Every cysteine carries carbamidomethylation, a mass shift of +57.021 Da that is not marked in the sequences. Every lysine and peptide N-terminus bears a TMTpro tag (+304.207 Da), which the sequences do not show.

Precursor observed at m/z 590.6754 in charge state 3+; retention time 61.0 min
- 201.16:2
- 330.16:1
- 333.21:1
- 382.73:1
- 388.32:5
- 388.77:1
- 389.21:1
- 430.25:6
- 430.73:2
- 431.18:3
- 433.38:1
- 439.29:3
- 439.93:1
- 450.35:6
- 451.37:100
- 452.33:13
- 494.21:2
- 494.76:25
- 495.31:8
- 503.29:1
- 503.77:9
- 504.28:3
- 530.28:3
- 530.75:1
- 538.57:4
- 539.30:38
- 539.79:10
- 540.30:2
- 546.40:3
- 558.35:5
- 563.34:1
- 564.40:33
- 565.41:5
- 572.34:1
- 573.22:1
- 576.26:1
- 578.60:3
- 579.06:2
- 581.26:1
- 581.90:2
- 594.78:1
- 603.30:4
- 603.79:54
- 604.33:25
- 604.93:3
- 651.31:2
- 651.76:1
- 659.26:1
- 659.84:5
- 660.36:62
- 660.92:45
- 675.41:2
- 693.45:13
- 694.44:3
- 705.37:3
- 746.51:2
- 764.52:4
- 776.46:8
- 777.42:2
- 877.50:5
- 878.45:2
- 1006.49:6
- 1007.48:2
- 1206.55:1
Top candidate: VETAATEAELK
Assignment confidence: firm, 99%
Modifications: only the fixed ones
Chemical formula: C65[13C]14H134N14[15N]4O26
Precursor mass error: -1.4 ppm
Explained intensity: 70%
Bond coverage: 7 of 10
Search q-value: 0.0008
Protein: Nesprin-2 (SYNE2, Q8WXH0)
Protein positions: 2861-2871
Species: Homo sapiens
Precursor neutral mass: 1769.004 Da
Order taken from the database: V1-A4
What each peak is: [(430.25, "b6-H2O++"), (439.29, "b6++"), (451.37, "y1+"), (452.33, "y1+ 13C"), (494.76, "b7-H2O++"), (503.77, "b7++"), (530.28, "b8-H2O++"), (539.30, "b8++"), (546.40, "y2-H2O+"), (564.40, "y2+"), (565.41, "y2+ 13C"), (603.79, "b9++"), (660.36, "b10++"), (693.45, "y3+"), (694.44, "y3+ 13C"), (705.37, "b4+"), (764.52, "y4+"), (776.46, "b5+"), (777.42, "b5+ 13C"), (877.50, "b6+"), (878.45, "b6+ 13C"), (1006.49, "b7+"), (1007.48, "b7+ 13C")]

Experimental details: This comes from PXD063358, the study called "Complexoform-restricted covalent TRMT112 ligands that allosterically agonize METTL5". This sample is of Homo sapiens origin. Sample conditions: strain: Ramos; material: cells; extract: streptavidin enrichment of probe-labelled proteins (protein-directed ABPP); method: TMT multiplex, MS3, Orbitrap; multiplexed conditions: DMSO or competitors FWG-1A, FWG-1B, FWG-2A, FWG-2B (50 µM, 3 h) followed by alkyne probes FWG-3A, FWG-3B, FWG-4A, FWG-4B (10 µM, 1 h); fraction: 04. Proteolysis: trypsin. Tandem mass spectra were obtained by CID. MS2 resolution: low (0.5 m/z tolerance).